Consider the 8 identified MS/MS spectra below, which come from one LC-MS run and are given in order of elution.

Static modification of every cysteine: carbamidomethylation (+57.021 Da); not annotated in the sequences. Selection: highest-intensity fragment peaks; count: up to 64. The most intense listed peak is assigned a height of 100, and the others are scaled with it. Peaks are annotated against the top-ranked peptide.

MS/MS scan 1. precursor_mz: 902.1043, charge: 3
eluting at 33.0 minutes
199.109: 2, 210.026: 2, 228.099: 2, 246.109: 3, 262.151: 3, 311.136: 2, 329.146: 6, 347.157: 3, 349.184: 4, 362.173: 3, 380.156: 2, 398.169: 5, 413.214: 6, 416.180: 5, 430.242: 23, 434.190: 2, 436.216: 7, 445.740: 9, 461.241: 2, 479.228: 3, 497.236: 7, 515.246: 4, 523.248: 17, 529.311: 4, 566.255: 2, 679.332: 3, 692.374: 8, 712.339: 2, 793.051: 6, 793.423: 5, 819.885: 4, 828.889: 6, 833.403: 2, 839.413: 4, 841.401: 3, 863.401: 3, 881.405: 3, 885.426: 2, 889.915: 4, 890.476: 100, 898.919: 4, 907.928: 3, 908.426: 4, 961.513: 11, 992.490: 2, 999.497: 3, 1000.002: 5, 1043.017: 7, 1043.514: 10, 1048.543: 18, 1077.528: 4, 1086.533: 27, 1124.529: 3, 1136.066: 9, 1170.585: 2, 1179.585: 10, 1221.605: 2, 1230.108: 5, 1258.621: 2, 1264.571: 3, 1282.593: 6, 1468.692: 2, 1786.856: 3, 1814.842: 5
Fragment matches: 199.109 = int(PT) | 228.099 = b3-H2O | 246.109 = b3 | 329.146 = b4-H2O | 347.157 = b4 | 362.173 = int(PTY) | 413.214 = y4-NH3 | 416.180 = b5-H2O | 430.242 = y4 | 434.190 = b5 | 445.740 = y8++ | 461.241 = int(PTYV) | 515.246 = b6-H2O | 529.311 = y5 | 692.374 = y6 | 793.423 = y7 | 819.885 = b17-H2O++ | 828.889 = b17++ | 839.413 = y16-H2O++ | 863.401 = b18-H2O++ | 890.476 = y8 | 898.919 = b19-H2O++ | 907.928 = b19++ | 908.426 = b19++ 13C | 961.513 = y9 | 999.497 = y19++ | 1000.002 = y19++ 13C | 1043.017 = y20++ | 1043.514 = y20++ 13C | 1048.543 = y10 | 1077.528 = y21-H2O++ | 1086.533 = y21++ | 1136.066 = y22++ | 1170.585 = y23-H2O++ | 1179.585 = y23++ | 1221.605 = y24-NH3++ | 1230.108 = y24++ | 1786.856 = a19 | 1814.842 = b19
Rank 1: SGTTSVSSKSSSSRSTESAPTYVPGTR - 99%
Modified residues: none | Calculated monoisotopic mass: 2703.2947 Da

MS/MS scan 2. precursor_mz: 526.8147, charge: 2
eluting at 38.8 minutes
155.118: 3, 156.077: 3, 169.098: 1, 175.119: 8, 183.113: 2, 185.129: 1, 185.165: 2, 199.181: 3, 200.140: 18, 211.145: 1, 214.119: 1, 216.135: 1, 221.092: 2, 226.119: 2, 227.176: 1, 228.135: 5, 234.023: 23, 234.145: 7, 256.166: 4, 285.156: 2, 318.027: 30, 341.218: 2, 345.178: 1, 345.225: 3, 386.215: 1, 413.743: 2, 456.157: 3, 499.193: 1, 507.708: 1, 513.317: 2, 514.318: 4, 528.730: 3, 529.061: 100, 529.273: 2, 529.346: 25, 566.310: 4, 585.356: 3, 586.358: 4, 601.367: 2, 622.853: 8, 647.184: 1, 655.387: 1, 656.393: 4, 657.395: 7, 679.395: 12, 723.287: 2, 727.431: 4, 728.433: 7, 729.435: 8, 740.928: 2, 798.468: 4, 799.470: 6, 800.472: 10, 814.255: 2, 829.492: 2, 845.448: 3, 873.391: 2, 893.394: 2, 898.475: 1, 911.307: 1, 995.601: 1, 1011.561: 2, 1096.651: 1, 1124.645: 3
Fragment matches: 175.119 = y1 | 256.166 = b3 | 345.225 = y3 | 513.317 = y5 | 655.387 = y7
Rank 1: AAIAAAAPAVAR - 90%
Modified residues: none | Calculated monoisotopic mass: 1051.6138 Da

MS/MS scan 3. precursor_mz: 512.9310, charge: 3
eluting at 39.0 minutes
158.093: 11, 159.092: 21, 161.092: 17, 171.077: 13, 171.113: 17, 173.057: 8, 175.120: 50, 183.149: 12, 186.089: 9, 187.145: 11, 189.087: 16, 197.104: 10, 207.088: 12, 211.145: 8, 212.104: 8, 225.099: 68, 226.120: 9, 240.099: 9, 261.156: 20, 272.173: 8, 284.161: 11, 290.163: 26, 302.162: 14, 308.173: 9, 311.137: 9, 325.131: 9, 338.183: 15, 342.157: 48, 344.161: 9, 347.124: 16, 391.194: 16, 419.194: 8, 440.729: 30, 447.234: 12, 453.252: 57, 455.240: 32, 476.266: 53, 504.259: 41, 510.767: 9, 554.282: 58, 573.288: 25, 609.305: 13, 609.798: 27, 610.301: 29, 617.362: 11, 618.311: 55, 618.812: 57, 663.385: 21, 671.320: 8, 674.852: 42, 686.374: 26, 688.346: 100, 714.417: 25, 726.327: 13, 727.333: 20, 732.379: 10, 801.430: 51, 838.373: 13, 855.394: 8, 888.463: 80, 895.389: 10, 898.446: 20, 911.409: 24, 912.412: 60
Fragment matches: 158.093 = y1-NH3 | 161.092 = a2 | 171.077 = b2-H2O | 175.120 = y1 | 189.087 = b2 | 272.173 = y2 | 284.161 = b3-H2O | 419.194 = int(DGVF) | 453.252 = y8++ | 510.767 = y9++ | 554.282 = y10++ | 609.305 = y11-H2O++ | 609.798 = y11-NH3++ | 610.301 = y11-NH3++ 13C | 618.311 = y11++ | 618.812 = y11++ 13C | 674.852 = y12++ | 732.379 = y6-NH3 | 888.463 = y8-NH3
Rank 1: STLQSDGVFRSSPR - 99%
Modified residues: none | Calculated monoisotopic mass: 1535.7692 Da

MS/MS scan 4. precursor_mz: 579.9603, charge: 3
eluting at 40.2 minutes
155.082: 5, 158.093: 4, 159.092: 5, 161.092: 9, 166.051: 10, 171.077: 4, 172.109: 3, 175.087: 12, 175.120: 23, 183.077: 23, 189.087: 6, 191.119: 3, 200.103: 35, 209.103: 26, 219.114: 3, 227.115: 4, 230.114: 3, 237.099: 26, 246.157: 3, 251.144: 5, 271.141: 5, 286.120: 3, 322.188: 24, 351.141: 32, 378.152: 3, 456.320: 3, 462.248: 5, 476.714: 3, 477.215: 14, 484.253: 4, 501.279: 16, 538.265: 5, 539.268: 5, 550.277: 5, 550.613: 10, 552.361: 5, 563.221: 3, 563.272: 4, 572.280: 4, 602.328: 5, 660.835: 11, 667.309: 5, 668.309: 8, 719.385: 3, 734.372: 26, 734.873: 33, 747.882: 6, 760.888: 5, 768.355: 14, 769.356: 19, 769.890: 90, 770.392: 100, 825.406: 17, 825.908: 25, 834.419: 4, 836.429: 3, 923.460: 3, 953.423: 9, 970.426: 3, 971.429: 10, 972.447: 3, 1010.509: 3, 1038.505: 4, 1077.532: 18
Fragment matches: 158.093 = y1-NH3 | 172.109 = a2 | 175.120 = y1 | 183.077 = b2-NH3 | 200.103 = b2 | 251.144 = y4++ | 271.141 = b3 | 462.248 = int(AFSR) | 484.253 = y4-NH3 | 501.279 = y4 | 539.268 = y10++ | 602.328 = y5 | 660.835 = y12++ | 734.372 = y13++ | 734.873 = y13++ 13C | 760.888 = y14-H2O++ | 769.890 = y14++ | 770.392 = y14++ 13C | 825.406 = y15-NH3++ | 825.908 = y15-NH3++ 13C | 836.429 = y7 | 923.460 = y8 | 972.447 = b10-NH3 | 1077.532 = y10
Rank 1: AQAFSRPGSSFTPTQR - 99%
Modified residues: none | Calculated monoisotopic mass: 1736.8594 Da

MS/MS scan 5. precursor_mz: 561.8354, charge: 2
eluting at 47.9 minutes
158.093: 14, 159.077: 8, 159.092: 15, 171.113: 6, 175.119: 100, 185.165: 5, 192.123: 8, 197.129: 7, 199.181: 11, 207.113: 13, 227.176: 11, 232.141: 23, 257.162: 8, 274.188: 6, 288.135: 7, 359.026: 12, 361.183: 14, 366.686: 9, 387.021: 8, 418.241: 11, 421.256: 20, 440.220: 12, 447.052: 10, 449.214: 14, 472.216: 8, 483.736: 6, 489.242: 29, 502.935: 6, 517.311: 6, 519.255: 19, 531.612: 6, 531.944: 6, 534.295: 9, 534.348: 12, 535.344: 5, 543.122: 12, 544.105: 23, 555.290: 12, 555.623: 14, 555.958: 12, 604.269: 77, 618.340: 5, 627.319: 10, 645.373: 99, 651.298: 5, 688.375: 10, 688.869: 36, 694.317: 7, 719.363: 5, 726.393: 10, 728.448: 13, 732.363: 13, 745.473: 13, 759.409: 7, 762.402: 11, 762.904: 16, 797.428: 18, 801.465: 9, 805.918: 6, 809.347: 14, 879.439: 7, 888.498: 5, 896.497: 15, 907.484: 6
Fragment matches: 158.093 = y1-NH3 | 175.119 = y1 | 199.181 = a2 | 227.176 = b2 | 627.319 = y5 | 726.393 = y6 | 797.428 = y7 | 896.497 = y8
Rank 1: LLVAVSEVHR - 98%
Modified residues: none | Calculated monoisotopic mass: 1121.6557 Da

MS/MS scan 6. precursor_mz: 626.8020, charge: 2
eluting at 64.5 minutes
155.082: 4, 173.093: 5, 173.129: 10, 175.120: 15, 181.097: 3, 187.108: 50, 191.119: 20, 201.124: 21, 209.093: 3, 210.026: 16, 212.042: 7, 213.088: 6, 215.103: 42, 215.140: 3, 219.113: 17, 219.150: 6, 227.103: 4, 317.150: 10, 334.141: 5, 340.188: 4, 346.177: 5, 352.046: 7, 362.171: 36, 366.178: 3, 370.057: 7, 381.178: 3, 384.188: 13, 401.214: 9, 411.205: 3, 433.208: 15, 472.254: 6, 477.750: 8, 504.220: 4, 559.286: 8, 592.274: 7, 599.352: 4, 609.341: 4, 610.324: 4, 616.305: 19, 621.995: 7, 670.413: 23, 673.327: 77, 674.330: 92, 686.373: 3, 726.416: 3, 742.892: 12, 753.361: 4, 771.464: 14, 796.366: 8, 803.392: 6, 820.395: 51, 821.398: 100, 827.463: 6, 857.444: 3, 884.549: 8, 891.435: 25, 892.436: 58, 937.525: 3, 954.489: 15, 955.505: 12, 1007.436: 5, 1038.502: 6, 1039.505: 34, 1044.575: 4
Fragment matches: 175.120 = y1 | 187.108 = a2 | 215.103 = b2 | 362.171 = b3 | 384.188 = y3-NH3 | 401.214 = y3 | 433.208 = b4 | 472.254 = y4 | 559.286 = y5 | 616.305 = y6 | 673.327 = y7 | 820.395 = y8 | 891.435 = y9 | 1038.502 = y10
Rank 1: DVFAFGGSAPER - 99%
Modified residues: none | Calculated monoisotopic mass: 1251.5884 Da

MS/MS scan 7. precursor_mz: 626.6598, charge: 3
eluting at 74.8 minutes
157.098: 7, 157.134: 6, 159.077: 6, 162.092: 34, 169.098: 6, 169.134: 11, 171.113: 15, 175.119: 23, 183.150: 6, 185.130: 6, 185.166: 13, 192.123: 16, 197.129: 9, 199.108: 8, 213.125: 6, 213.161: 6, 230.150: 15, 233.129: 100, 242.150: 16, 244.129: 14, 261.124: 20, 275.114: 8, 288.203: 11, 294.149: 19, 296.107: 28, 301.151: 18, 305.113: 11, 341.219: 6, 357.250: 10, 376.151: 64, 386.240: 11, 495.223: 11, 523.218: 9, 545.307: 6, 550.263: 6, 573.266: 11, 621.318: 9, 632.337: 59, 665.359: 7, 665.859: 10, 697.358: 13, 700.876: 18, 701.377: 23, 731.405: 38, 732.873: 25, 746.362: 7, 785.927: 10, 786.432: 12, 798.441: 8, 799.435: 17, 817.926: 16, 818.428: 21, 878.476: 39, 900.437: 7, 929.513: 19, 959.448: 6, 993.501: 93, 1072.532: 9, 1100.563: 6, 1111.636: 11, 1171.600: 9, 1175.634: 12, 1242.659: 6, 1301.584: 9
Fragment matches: 230.150 = y2-CH4SO | 244.129 = b3 | 294.149 = y2 | 301.151 = b4 | 665.359 = y12-CH4SO++ | 665.859 = y12-CH4SO++ 13C | 697.358 = y12++ | 700.876 = y13-CH4SO++ | 701.377 = y13-CH4SO++ 13C | 732.873 = y13++ | 785.927 = y15-CH4SO++ | 786.432 = y15-CH4SO++ 13C | 817.926 = y15++ | 818.428 = y15++ 13C | 1111.636 = y10-CH4SO | 1175.634 = y10
Rank 1: SGVGIASMGVMRPELVM[Oxidation]K - 85%
Modified residues: oxidation on M17 | Calculated monoisotopic mass: 1876.9573 Da

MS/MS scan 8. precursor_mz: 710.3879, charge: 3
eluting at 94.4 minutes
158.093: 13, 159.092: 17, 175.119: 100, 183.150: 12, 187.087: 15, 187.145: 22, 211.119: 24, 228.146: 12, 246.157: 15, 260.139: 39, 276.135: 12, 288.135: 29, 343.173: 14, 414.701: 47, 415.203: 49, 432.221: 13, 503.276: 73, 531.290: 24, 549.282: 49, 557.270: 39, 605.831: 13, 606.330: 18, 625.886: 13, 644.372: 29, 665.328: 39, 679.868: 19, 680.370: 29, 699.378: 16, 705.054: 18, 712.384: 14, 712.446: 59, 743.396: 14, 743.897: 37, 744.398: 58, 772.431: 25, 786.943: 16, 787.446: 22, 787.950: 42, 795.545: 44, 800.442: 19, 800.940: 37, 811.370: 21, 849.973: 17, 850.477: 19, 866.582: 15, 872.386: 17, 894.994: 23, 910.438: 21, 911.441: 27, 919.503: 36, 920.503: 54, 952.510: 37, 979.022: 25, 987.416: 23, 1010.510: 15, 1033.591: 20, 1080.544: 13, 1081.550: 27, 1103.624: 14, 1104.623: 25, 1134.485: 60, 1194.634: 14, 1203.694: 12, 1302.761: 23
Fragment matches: 158.093 = y1-NH3 | 175.119 = y1 | 211.119 = b2-NH3 | 228.146 = b2 | 343.173 = b3 | 414.701 = b7++ | 415.203 = b7++ 13C | 432.221 = y3 | 531.290 = y4 | 557.270 = b5 | 605.831 = b11++ | 606.330 = b11++ 13C | 644.372 = y5 | 743.396 = b13++ | 772.431 = y6 | 786.943 = y13++ | 787.446 = y13++ 13C | 787.950 = y13++ 13C2 | 811.370 = b7-NH3 | 910.438 = b8-NH3 | 919.503 = y7 | 1080.544 = b10-NH3 | 1103.624 = y9
Rank 1: ARDVDRDVVAIFQLVQER - 99%
Modified residues: none | Calculated monoisotopic mass: 2128.1389 Da

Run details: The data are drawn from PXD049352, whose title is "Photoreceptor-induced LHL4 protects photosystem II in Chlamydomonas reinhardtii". Organism(s): Chlamydomonas reinhardtii. Proteins were subjected to digestion with trypsin. MS used: Orbitrap Exploris 480.